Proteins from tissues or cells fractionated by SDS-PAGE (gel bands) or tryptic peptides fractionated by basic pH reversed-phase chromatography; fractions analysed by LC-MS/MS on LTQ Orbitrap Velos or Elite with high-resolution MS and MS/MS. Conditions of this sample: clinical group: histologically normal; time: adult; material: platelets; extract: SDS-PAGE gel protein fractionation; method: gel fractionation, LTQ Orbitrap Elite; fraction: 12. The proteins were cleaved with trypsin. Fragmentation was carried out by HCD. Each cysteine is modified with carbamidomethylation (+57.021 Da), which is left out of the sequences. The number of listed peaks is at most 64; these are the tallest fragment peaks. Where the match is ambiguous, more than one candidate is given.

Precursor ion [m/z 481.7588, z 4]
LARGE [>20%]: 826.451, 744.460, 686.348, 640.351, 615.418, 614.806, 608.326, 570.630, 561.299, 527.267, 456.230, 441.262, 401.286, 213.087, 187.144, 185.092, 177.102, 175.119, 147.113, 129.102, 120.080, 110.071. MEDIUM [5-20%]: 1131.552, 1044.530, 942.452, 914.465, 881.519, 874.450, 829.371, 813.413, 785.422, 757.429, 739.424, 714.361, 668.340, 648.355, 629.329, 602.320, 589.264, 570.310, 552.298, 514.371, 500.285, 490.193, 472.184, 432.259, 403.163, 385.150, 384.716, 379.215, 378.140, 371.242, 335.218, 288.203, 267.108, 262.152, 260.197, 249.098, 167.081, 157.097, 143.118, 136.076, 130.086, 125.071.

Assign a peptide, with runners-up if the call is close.
1. TLREQ(deam)GVEEHETLLLR (0.99)

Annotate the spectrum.
175.119 is y1, 288.203 is y2, 401.286 is y3, 514.371 is y4, 615.418 is y5, 744.460 is y6, 881.519 is y7, 441.262 is y7^2, 570.310 is y9^2, 648.355 is y11^2, 570.630 is y14^3, 608.326 is y15^3, 371.242 is b3, 500.285 is b4, 629.329 is b5, 686.348 is b6, 785.422 is b7, 914.465 is b8, 432.259 is y7-18^2, 561.299 is y9-18^2, 668.340 is b6-18, 187.144 is a2, 129.102 is GV-28 internal, 157.097 is GV internal, 249.098 is EH-18 internal, 267.108 is EH internal, 110.071 is imm H

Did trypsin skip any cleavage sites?
1 missed: after R3.

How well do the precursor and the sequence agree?
Theoretical m/z = 481.7588, thus error = 0.0 ppm.